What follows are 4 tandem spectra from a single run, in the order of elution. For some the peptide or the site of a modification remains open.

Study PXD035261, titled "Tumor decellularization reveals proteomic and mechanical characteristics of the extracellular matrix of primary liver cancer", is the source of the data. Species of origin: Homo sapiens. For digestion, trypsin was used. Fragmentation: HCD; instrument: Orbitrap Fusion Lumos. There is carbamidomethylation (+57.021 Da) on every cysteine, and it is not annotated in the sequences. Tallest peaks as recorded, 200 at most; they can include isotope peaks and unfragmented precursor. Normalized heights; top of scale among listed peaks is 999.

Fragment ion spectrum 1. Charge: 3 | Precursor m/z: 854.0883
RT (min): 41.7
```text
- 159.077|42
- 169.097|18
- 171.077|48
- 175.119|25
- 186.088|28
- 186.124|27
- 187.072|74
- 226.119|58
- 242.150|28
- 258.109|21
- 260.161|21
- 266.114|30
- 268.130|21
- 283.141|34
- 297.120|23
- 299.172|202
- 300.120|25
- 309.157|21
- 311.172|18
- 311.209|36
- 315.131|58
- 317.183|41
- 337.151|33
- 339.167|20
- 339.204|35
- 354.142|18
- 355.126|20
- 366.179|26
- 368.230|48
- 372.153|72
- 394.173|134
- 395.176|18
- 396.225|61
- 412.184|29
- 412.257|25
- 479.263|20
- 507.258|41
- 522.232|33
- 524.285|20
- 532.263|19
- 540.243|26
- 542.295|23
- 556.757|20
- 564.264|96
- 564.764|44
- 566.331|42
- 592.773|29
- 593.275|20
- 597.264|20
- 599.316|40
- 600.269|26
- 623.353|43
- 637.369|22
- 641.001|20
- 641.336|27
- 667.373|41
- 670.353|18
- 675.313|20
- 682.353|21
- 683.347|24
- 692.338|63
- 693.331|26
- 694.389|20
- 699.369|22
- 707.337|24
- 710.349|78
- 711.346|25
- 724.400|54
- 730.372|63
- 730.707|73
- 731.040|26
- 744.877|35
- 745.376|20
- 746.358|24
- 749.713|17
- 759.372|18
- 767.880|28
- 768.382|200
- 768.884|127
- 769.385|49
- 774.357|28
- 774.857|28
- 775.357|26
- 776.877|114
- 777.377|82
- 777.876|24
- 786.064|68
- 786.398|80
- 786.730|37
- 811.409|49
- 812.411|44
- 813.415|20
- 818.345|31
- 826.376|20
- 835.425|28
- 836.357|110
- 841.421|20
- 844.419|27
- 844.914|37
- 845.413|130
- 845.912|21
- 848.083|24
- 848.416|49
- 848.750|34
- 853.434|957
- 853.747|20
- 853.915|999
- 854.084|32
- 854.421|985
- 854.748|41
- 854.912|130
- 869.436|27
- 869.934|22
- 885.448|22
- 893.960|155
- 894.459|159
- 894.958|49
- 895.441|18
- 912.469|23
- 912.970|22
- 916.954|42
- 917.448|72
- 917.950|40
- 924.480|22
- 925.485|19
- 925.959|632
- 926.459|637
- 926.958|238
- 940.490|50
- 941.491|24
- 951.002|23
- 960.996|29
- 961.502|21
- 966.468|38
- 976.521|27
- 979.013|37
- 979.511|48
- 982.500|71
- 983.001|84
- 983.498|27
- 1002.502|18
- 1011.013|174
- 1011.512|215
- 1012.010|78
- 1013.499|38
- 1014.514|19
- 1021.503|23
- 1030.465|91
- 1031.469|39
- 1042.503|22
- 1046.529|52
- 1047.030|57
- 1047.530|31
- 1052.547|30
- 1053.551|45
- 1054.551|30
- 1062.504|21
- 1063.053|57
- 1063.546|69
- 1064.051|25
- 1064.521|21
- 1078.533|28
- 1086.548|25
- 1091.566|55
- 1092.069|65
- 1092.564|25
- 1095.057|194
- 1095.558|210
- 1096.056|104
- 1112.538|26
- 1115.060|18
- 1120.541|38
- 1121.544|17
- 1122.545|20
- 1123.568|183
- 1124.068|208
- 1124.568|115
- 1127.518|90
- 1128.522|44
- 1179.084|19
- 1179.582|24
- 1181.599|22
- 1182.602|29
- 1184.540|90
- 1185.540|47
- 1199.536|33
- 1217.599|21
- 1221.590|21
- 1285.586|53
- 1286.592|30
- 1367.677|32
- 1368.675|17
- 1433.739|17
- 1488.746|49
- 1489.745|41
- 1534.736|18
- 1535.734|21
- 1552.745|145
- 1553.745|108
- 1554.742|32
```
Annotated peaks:
159.08,a2+
169.10,PA internal
171.08,P(+15.99)G internal
186.09,QG internal
186.12,GK internal
187.07,b2+
226.12,PQ internal
242.15,y2-H2O+
258.11,EQ internal
260.16,y2+
268.13,GPP(+15.99) internal
283.14,QGP internal
297.12,b3-H2O+
299.17,y3-H2O+
315.13,b3+
317.18,y3+
339.20,PAGL internal
354.14,b4-H2O+
355.13,b4-NH3+
372.15,b4+
396.23,P(+15.99)GKP internal
412.18,EQGP internal
412.26,LP(+15.99)GK internal
522.23,b6-H2O+
532.26,y11-CH4SO++
540.24,b6+
542.30,y5+
564.26,y11++
564.76,y11++ isotope
566.33,P(+15.99)GKPGL internal
592.77,y12++
593.28,y12++ isotope
597.26,b7+
599.32,y6+
682.35,a8+
692.34,b8-H2O+
710.35,b8+
711.35,b8+ isotope
744.88,y16-CH4SO++
745.38,y16-CH4SO++ isotope
746.36,y7+
776.88,y16++
777.38,y16++ isotope
777.88,y16++ 2nd isotope
848.08,precursor-H2O+++
848.42,precursor-NH3+++
848.75,precursor-NH3+++ isotope
854.08,precursor+++
869.44,y18++
869.93,y18++ isotope
893.96,y19-CH4SO++
894.46,y19-CH4SO++ isotope
894.96,y19-CH4SO++ 2nd isotope
916.95,y19-H2O++
917.45,y19-NH3++
917.95,y19-NH3++ isotope
925.96,y19++
926.46,y19++ isotope
926.96,y19++ 2nd isotope
966.47,y10-CH4SO+
979.01,y21-CH4SO++
979.51,y21-CH4SO++ isotope
982.50,y20++
983.00,y20++ isotope
983.50,y20++ 2nd isotope
1002.50,y21-NH3++
1011.01,y21++
1011.51,y21++ isotope
1012.01,y21++ 2nd isotope
1030.47,y10+
1031.47,y10+ isotope
1046.53,y22++
1047.03,y22++ isotope
1047.53,y22++ 2nd isotope
1063.05,y23-CH4SO++
1063.55,y23-CH4SO++ isotope
1064.05,y23-CH4SO++ 2nd isotope
1086.55,y23-NH3++
1091.57,y24-CH4SO++
1092.07,y24-CH4SO++ isotope
1092.56,y24-CH4SO++ 2nd isotope
1095.06,y23++
1095.56,y23++ isotope
1096.06,y23++ 2nd isotope
1115.06,y24-NH3++
1120.54,y12-CH4SO+
1121.54,y12-CH4SO+ isotope
1122.55,b24++
1123.57,y24++
1124.07,y24++ isotope
1124.57,y24++ 2nd isotope
1127.52,y11+
1128.52,y11+ isotope
1179.08,y25-NH3++
1179.58,y25-NH3++ isotope
1184.54,y12+
1185.54,y12+ isotope
1221.59,y13-CH4SO+
1285.59,y13+
1286.59,y13+ isotope
1433.74,b16+
1488.75,y16-CH4SO+
1489.75,y16-CH4SO+ isotope
1534.74,y16-H2O+
1535.73,y16-NH3+
1552.75,y16+
1553.75,y16+ isotope
1554.74,y16+ 2nd isotope
Call: GEQGPAGLP(+15.99)GKPGLTGPP(+15.99)GNM(+15.99)GPQGP(+15.99)K
Assignment confidence: moderate, 75%
Other possibilities: none found

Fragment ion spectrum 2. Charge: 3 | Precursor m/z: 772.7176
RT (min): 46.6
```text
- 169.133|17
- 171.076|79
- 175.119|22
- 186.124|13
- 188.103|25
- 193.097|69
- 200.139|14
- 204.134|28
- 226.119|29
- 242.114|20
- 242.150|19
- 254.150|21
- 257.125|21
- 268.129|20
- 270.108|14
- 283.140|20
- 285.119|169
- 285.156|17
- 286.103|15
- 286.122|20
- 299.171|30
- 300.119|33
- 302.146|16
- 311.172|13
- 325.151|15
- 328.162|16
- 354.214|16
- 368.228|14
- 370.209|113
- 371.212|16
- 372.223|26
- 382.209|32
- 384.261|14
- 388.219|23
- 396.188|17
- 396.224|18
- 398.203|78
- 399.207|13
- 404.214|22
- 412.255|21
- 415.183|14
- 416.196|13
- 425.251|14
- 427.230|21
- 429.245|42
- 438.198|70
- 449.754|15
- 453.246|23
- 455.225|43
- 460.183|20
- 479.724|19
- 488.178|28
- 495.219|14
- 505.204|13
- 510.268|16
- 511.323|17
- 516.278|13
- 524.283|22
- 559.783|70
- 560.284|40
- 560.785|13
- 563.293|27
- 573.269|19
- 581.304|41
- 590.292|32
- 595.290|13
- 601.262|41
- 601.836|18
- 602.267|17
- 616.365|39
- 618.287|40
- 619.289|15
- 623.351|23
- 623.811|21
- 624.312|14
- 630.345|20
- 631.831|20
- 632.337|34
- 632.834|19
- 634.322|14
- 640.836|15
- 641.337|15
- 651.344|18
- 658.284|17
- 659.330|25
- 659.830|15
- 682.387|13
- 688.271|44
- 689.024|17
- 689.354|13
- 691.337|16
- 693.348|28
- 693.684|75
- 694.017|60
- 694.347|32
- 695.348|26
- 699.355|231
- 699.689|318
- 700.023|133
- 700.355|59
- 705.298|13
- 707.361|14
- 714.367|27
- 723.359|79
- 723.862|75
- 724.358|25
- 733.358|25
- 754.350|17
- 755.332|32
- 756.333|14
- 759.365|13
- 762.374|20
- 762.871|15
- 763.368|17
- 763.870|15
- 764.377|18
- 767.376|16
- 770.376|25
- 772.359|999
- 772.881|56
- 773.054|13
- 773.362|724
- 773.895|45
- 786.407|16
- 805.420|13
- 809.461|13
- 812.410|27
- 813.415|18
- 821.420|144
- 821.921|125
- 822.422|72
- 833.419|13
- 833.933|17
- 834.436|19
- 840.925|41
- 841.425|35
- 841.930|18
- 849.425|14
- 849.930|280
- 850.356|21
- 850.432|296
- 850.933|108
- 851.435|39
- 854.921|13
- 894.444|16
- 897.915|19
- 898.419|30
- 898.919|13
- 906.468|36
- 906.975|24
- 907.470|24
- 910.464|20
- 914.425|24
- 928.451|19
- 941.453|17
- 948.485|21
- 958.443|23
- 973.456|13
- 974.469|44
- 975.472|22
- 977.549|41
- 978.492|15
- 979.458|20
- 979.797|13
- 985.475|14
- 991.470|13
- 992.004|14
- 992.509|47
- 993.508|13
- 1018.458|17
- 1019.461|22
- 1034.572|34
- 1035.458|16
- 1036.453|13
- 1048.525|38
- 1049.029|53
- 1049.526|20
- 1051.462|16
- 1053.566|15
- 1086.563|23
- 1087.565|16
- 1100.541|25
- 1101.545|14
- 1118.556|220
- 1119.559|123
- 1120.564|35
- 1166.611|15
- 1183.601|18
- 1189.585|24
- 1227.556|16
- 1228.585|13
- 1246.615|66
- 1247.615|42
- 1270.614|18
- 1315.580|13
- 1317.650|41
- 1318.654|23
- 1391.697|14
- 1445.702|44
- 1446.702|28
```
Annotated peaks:
186.12,y2-H2O+
193.10,a2+
204.13,y2+
226.12,GPA internal
242.11,GAP(+15.99) internal
254.15,GPV internal
257.13,GAAG internal
283.14,GPAG internal
285.12,P(+15.99)GN internal
285.16,GNI internal
286.12,P(+15.99)GN internal isotope
299.17,VGAA internal
311.17,GPVG internal
354.21,y4-H2O+
372.22,y4+
382.21,NIGP internal
396.22,PVGAA internal
398.20,P(+15.99)GNI internal
399.21,P(+15.99)GNI internal isotope
429.25,y5+
453.25,PVGAAG internal
455.23,P(+15.99)GNIG internal
488.18,b5-NH3+
505.20,b5+
559.78,y12++
560.28,y12++ isotope
560.79,y12++ 2nd isotope
590.29,a6+
601.26,b6-NH3+
602.27,b6-NH3+ isotope
618.29,b6+
619.29,b6+ isotope
623.81,y14++
624.31,y14++ isotope
658.28,b7-NH3+
659.33,y15++
659.83,y15++ isotope
699.36,y24+++
699.69,y24+++ isotope
700.02,y24+++ 2nd isotope
700.36,y24+++ 3rd isotope
723.36,y17++
723.86,y17++ isotope
724.36,y17++ 2nd isotope
754.35,b8-H2O+
755.33,b8-NH3+
756.33,b8-NH3+ isotope
764.38,y18-NH3++
821.42,y19++
821.92,y19++ isotope
822.42,y19++ 2nd isotope
849.93,y20++
850.43,y20++ isotope
850.93,y20++ 2nd isotope
851.44,y20++ 3rd isotope
906.47,y21++
906.98,y21++ isotope
907.47,y21++ 2nd isotope
928.45,b10+
948.49,y10+
992.00,y23++
1048.53,y24++
1049.03,y24++ isotope
1049.53,y24++ 2nd isotope
1118.56,y12+
1119.56,y12+ isotope
1120.56,y12+ 2nd isotope
1189.59,y13+
1246.62,y14+
1247.62,y14+ isotope
1317.65,y15+
1318.65,y15+ isotope
1445.70,y17+
1446.70,y17+ isotope
Call: GYP(+15.99)GNIGPVGAAGAP(+15.99)GP(+15.99)HGP(+15.99)VGPAGK
Assignment confidence: weak, 50%
Other possibilities: GYP(+15.99)GNIGPVGAAGAP(+15.99)GPHGP(+15.99)VGP(+15.99)AGK (very weak, 10%); GYP(+15.99)GNIGPVGAAGAP(+15.99)GP(+15.99)HGPVGP(+15.99)AGK (very weak, 5%)
The doubt is over which residue is modified.

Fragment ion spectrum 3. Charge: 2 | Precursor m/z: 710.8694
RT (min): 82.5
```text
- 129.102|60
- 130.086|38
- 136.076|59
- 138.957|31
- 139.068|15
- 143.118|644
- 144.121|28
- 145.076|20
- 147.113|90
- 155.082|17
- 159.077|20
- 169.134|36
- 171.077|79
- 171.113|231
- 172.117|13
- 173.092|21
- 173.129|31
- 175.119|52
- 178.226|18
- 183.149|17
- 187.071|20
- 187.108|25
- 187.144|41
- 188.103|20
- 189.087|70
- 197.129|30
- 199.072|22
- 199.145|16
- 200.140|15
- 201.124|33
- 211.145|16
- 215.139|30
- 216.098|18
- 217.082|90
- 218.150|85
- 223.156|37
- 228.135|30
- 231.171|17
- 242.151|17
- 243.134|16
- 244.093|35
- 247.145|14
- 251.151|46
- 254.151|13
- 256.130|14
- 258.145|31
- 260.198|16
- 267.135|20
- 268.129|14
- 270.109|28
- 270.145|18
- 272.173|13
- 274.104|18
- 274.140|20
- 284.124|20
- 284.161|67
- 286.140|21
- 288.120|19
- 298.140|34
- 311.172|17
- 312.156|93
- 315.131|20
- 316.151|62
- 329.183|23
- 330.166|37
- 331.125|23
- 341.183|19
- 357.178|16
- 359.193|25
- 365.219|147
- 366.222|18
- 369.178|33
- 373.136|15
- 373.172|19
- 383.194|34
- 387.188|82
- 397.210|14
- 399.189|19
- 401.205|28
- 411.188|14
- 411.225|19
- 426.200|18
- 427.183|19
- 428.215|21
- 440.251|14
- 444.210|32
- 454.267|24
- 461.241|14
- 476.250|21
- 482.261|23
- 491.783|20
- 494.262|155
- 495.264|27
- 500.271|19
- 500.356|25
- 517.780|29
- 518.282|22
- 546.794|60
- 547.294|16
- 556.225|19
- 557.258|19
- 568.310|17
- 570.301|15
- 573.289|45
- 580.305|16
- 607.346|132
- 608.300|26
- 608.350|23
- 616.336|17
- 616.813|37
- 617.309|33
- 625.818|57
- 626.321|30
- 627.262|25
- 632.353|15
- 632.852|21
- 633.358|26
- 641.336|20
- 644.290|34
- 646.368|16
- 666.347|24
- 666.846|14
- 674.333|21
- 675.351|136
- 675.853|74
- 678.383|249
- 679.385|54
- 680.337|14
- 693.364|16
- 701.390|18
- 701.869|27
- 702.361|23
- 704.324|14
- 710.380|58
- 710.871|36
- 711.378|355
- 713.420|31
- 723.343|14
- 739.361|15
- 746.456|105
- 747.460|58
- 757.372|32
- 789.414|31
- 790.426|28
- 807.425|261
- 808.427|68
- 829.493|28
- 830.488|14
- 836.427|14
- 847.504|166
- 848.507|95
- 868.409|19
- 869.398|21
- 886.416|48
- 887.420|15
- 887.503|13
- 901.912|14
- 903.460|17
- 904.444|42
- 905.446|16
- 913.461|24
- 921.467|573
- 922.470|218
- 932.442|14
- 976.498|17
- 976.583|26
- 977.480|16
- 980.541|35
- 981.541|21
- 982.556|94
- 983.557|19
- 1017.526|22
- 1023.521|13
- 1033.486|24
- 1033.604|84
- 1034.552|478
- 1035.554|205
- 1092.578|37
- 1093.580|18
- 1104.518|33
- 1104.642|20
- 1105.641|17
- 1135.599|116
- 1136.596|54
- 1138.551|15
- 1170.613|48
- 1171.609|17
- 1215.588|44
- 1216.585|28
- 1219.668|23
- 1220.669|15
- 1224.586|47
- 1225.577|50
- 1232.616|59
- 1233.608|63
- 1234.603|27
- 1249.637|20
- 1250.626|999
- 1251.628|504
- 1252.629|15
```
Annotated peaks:
129.10,y1-H2O+
130.09,y1-NH3+
143.12,a2+
144.12,a2+ isotope
147.11,y1+
171.11,b2+
172.12,b2+ isotope
187.14,TL-CO internal
189.09,N(+0.98)T-CO internal
197.13,TL-H2O internal
199.07,N(+0.98)T-H2O internal
200.14,y2-H2O+
201.12,y2-NH3+
215.14,TL internal
216.10,NE-CO internal
217.08,N(+0.98)T internal
218.15,y2+
228.14,LN internal
243.13,LE internal
244.09,NE internal
258.15,a3+
268.13,b3-H2O+
286.14,b3+
298.14,VN(+0.98)T-H2O internal
311.17,TLN-H2O internal
312.16,N(+0.98)TL-H2O internal
315.13,NEA internal
316.15,VN(+0.98)T internal
329.18,TLN internal
330.17,N(+0.98)TL internal
357.18,LNE internal
359.19,a4+
365.22,y3+
366.22,y3+ isotope
369.18,b4-H2O+
387.19,b4+
428.22,LNEA internal
444.21,N(+0.98)TLN internal
461.24,y8++
476.25,y4-H2O+
482.26,b5-H2O+
494.26,y4+
495.26,y4+ isotope
500.27,b5+
517.78,y9++
518.28,y9++ isotope
568.31,y10++
607.35,y5+
608.35,y5+ isotope
616.81,y11-H2O++
617.31,y11-H2O++ isotope
625.82,y11++
626.32,y11++ isotope
666.35,y12-H2O++
666.85,y12-H2O++ isotope
675.35,y12++
675.85,y12++ isotope
678.38,y6+
679.39,y6+ isotope
701.87,precursor-H2O++
702.36,precursor-NH3++
710.87,precursor++
789.41,y7-H2O+
807.43,y7+
808.43,y7+ isotope
903.46,y8-H2O+
904.44,y8-NH3+
905.45,y8-NH3+ isotope
921.47,y8+
922.47,y8+ isotope
1017.53,y9-NH3+
1034.55,y9+
1035.55,y9+ isotope
1135.60,y10+
1136.60,y10+ isotope
1232.62,y11-H2O+
1233.61,y11-NH3+
1234.60,y11-NH3+ isotope
1250.63,y11+
1251.63,y11+ isotope
1252.63,y11+ 2nd isotope
Call: AVN(+0.98)TLNEALEFAK
Assignment confidence: very strong, 99%
Other possibilities: none found
Calculated monoisotopic mass: 1419.7246 Da
Cleavages seen: 12 of 12
Order taken from the database: none

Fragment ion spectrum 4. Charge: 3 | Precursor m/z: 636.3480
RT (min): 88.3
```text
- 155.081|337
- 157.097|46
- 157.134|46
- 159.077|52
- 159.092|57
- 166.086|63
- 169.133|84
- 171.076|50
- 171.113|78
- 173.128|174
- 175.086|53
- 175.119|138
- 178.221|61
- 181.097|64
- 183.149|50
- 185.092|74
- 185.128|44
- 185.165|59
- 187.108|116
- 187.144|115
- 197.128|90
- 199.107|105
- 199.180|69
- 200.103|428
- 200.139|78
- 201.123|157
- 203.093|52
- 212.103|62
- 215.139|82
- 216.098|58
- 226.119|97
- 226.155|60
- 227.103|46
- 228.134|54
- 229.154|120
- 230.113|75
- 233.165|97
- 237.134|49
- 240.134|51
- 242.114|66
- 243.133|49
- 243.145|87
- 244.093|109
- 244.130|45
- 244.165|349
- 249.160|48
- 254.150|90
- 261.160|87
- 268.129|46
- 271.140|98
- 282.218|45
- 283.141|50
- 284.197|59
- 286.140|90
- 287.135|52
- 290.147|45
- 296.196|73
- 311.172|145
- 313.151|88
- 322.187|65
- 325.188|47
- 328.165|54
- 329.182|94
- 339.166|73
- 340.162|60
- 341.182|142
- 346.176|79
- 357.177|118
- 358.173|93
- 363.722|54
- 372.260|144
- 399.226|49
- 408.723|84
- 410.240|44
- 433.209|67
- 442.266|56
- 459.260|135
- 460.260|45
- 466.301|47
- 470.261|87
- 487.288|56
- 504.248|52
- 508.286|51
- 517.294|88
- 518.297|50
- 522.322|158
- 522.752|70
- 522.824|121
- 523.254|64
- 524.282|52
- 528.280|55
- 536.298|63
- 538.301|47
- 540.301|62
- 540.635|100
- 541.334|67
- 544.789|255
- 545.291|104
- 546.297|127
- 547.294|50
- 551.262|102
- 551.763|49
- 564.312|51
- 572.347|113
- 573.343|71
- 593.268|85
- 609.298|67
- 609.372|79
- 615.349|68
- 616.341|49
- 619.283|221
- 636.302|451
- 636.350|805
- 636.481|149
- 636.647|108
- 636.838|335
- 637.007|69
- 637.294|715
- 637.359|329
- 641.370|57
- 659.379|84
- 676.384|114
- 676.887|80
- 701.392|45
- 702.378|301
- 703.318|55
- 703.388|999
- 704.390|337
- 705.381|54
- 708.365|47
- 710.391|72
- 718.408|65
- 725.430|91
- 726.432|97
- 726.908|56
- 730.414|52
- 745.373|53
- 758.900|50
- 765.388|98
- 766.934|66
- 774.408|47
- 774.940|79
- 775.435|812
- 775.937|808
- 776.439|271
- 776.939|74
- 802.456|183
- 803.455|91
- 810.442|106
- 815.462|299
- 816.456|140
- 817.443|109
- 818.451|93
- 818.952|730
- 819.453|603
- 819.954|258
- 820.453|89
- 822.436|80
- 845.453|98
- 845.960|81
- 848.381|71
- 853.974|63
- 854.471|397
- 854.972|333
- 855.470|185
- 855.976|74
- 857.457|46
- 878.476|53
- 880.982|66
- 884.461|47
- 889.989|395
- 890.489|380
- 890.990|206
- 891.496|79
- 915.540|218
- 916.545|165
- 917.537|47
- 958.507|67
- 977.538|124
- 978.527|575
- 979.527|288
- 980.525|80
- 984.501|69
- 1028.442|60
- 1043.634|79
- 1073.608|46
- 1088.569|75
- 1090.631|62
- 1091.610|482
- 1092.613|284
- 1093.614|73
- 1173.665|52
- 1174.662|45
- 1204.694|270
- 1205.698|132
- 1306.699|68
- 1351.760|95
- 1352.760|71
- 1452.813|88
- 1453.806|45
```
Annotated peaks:
157.10,SP-CO internal
159.08,AS internal
171.11,PT-CO internal
173.13,LS-CO internal
181.10,PT-H2O internal
185.09,SP internal
199.11,PT internal
200.10,b3+
201.12,LS internal
212.10,AAS-H2O internal
216.10,SQ internal
226.16,y2-H2O+
230.11,AAS internal
233.17,FL-CO internal
243.15,a4+
244.09,QN(+0.98) internal
244.13,N(+0.98)K internal
244.17,y2+
261.16,FL internal
268.13,SPT-H2O internal
271.14,b4+
286.14,SPT internal
311.17,LSQ-H2O internal
328.17,PTF-H2O internal
329.18,LSQ internal
340.16,b5-H2O+
341.18,N(+0.98)KP internal
346.18,PTF internal
357.18,ASPT internal
358.17,b5+
372.26,y3+
399.23,y7-H2O++
433.21,SPTF internal
459.26,PTFL internal
460.26,PTFL internal isotope
470.26,y4-NH3+
487.29,y4+
572.35,PTFLL internal
615.35,y5+
636.35,precursor+++
676.38,y11++
676.89,y11++ isotope
702.38,y6+
726.91,y12++
775.44,y13++
775.94,y13++ isotope
776.44,y13++ 2nd isotope
776.94,y13++ 3rd isotope
810.44,y14-NH3++
815.46,y7+
818.95,y14++
819.45,y14++ isotope
819.95,y14++ 2nd isotope
820.45,y14++ 3rd isotope
854.47,y15++
854.97,y15++ isotope
855.47,y15++ 2nd isotope
855.98,y15++ 3rd isotope
889.99,y16++
890.49,y16++ isotope
890.99,y16++ 2nd isotope
891.50,y16++ 3rd isotope
978.53,y8+
979.53,y8+ isotope
980.53,y8+ 2nd isotope
1073.61,y9-H2O+
1091.61,y9+
1092.61,y9+ isotope
1093.61,y9+ 2nd isotope
1204.69,y10+
1205.70,y10+ isotope
1351.76,y11+
1352.76,y11+ isotope
1452.81,y12+
1453.81,y12+ isotope
Call: GAAASPTFLLYLSQN(+0.98)KPK
Assignment confidence: moderate, 80%
Other possibilities: GAAASPTFLLYLSQ(+0.98)NKPK (very weak, 20%)
The doubt is over which residue is modified.